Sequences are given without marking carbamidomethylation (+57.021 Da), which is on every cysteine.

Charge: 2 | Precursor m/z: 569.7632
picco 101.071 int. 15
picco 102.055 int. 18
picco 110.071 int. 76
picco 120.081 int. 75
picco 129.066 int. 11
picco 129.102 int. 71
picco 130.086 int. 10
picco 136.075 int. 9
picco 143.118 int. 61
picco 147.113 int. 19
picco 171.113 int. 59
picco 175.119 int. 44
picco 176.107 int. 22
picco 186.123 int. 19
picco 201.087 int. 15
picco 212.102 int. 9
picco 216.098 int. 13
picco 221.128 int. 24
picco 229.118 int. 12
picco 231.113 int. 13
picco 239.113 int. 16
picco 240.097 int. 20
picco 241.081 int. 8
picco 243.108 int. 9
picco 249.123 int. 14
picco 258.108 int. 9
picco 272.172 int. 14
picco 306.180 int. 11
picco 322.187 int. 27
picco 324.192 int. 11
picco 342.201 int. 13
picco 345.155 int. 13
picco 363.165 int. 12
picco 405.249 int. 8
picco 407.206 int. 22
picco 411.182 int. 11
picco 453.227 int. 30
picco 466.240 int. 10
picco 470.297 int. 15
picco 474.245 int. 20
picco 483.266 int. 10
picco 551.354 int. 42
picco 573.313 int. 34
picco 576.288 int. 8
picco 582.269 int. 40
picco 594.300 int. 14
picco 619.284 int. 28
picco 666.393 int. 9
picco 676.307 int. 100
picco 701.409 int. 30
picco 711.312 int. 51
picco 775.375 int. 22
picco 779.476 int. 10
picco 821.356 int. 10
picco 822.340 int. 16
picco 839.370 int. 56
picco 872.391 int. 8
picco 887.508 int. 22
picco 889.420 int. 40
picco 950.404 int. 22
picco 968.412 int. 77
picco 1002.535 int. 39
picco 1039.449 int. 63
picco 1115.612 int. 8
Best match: VAEQEEMFR [99%]
Calculated mass: 1137.5125 Da
Precursor mass error: -0.5 ppm
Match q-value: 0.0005
Source protein: Inter-alpha-trypsin inhibitor heavy chain H4 (ITIH4, Q3T052)
Location: 527-535
Taxon: Bos taurus
Peptide ends: one end was not made by the enzyme
Interpreted peaks:
picco 101.071 int. 15 "Imm-Q"
picco 102.055 int. 18 "Imm-E"
picco 110.071 int. 76 "n/a"
picco 120.081 int. 75 "Imm-F"
picco 129.066 int. 11 "n/a"
picco 129.102 int. 71 "n/a"
picco 130.086 int. 10 "n/a"
picco 136.075 int. 9 "n/a"
picco 143.118 int. 61 "a2"
picco 147.113 int. 19 "n/a"
picco 171.113 int. 59 "b2"
picco 175.119 int. 44 "y1"
picco 176.107 int. 22 "n/a"
picco 186.123 int. 19 "n/a"
picco 201.087 int. 15 "n/a"
picco 212.102 int. 9 "n/a"
picco 216.098 int. 13 "n/a"
picco 221.128 int. 24 "n/a"
picco 229.118 int. 12 "n/a"
picco 231.113 int. 13 "n/a"
picco 239.113 int. 16 "n/a"
picco 240.097 int. 20 "n/a"
picco 241.081 int. 8 "n/a"
picco 243.108 int. 9 "n/a"
picco 249.123 int. 14 "n/a"
picco 258.108 int. 9 "n/a"
picco 272.172 int. 14 "n/a"
picco 306.180 int. 11 "n/a"
picco 322.187 int. 27 "y2"
picco 324.192 int. 11 "n/a"
picco 342.201 int. 13 "n/a"
picco 345.155 int. 13 "n/a"
picco 363.165 int. 12 "n/a"
picco 405.249 int. 8 "n/a"
picco 407.206 int. 22 "n/a"
picco 411.182 int. 11 "b4-NH3"
picco 453.227 int. 30 "y3"
picco 466.240 int. 10 "n/a"
picco 470.297 int. 15 "n/a"
picco 474.245 int. 20 "n/a"
picco 483.266 int. 10 "n/a"
picco 551.354 int. 42 "n/a"
picco 573.313 int. 34 "n/a"
picco 576.288 int. 8 "n/a"
picco 582.269 int. 40 "y4"
picco 594.300 int. 14 "n/a"
picco 619.284 int. 28 "n/a"
picco 666.393 int. 9 "n/a"
picco 676.307 int. 100 "n/a"
picco 701.409 int. 30 "n/a"
picco 711.312 int. 51 "y5"
picco 775.375 int. 22 "n/a"
picco 779.476 int. 10 "n/a"
picco 821.356 int. 10 "y6-H2O"
picco 822.340 int. 16 "y6-NH3"
picco 839.370 int. 56 "y6"
picco 872.391 int. 8 "n/a"
picco 887.508 int. 22 "n/a"
picco 889.420 int. 40 "n/a"
picco 950.404 int. 22 "y7-H2O"
picco 968.412 int. 77 "y7"
picco 1002.535 int. 39 "n/a"
picco 1039.449 int. 63 "y8"
picco 1115.612 int. 8 "n/a"

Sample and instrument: The study covers Homo sapiens and Mycobacterium tuberculosis H37Rv. Sample details: material: exhaled breath condensate; extract: total protein, trypsin digest. Protease used: trypsin. The mass spectrometer used for acquisition was Q Exactive HF-X.